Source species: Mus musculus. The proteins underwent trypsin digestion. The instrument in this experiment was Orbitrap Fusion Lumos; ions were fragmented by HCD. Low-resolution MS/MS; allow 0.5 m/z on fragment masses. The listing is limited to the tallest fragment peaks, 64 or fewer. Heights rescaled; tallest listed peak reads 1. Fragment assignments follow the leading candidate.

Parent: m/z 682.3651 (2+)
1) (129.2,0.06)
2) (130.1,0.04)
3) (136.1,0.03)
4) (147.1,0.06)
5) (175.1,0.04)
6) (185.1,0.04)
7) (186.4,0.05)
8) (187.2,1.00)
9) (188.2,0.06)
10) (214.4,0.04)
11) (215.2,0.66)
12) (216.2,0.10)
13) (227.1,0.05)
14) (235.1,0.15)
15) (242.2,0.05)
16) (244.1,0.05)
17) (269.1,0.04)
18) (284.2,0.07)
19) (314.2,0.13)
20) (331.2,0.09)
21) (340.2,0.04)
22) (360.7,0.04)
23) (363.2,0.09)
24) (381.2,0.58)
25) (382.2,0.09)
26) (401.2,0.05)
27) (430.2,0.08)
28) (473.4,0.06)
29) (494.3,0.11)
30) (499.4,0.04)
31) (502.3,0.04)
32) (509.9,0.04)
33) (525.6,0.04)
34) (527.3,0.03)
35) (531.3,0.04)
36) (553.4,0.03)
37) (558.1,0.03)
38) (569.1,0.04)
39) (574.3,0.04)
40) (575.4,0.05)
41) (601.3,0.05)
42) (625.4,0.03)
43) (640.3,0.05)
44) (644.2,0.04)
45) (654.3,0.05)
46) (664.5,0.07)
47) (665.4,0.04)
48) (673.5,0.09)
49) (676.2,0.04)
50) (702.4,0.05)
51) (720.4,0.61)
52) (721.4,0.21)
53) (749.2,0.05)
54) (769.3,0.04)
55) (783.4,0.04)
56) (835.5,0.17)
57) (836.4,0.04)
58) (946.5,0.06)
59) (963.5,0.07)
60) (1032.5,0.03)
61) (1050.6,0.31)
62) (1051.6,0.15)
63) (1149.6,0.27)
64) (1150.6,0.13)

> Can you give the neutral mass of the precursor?
That works out to 1362.716 Da: (m/z − 1.00728) × 2.

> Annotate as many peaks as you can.
y_1 +K at 147.1, y_2 +H at 284.2, y_3 +P at 381.2, y_4 +L at 494.3, y_6 +PE at 720.4, y_6^2 at 360.7, y_7 +D at 835.5, y_8 +Q at 963.5, y_9 +S at 1050.6, y_10 +V at 1149.6, y_10^2 at 575.4, b_2 +TI at 215.2, b_3 +V at 314.2, b_4 +S at 401.2, b_6 +QD at 644.2, y_1-H2O at 129.2, y_3-H2O at 363.2, y_6-H2O at 702.4, y_8-NH3 at 946.5, y_9-H2O at 1032.5, a_2 at 187.2, precursor-H2O^2 at 673.5, y_3 iso1 at 382.2, y_6 iso1 at 721.4, y_7 iso1 at 836.4, y_9 iso1 at 1051.6, y_10 iso1 at 1150.6

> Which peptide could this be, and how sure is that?
TIVSQDPELPHK
Reliability: almost certain, 99%
Competing matches: none in contention

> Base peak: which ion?
The ion observed at m/z 187.2 is a_2. It represents the first 2 residues (TI), charge 1+, minus CO.

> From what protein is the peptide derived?
Cadherin-1 (Cdh1, P09803), residues 305 to 316.